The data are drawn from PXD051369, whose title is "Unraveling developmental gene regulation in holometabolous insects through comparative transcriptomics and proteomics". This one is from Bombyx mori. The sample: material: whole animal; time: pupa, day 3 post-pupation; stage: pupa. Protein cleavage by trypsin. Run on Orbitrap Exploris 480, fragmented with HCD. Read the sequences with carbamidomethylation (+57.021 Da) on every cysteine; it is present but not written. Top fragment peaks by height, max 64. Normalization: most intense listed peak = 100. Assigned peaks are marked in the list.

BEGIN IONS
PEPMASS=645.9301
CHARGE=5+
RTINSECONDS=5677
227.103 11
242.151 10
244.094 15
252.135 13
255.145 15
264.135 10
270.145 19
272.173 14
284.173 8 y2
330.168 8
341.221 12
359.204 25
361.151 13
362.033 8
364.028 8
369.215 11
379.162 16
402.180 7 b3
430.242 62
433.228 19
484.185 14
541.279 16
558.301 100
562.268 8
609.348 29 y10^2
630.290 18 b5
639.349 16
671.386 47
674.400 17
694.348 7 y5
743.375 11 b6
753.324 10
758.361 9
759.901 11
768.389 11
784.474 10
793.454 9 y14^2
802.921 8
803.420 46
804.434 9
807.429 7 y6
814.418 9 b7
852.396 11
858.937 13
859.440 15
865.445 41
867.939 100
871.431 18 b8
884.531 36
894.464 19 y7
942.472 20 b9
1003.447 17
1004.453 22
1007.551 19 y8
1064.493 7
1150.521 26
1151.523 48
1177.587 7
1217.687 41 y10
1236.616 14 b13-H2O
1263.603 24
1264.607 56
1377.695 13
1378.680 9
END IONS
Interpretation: YTHLDIAGAAGSPPCEPTAVPILSLCHLHK (90%)
Modifications: only the fixed ones
Monoisotopic mass: 3224.6111 Da
Precursor mass error: +0.9 ppm
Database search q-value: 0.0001
Protein: Cytosol aminopeptidase domain-containing protein (101742623, A0A8R1WH99)
Protein's organism: Bombyx mori
Observed mass: 3224.614 Da
Order not shown by the fragments: Y1-H3, L4-D5, A10-E16, P17-V20, P21-I22, C26-L28, H29-K30
Probable second peptide in the scan: SLESWRDEFLIQASPR (3+, m/z 645.33): y2 272.17, b3 330.17, y3 359.20, y4 430.24, y5 558.30, y6 671.39, y7 784.47, b8 1003.45, b9 1150.52, b10 1263.60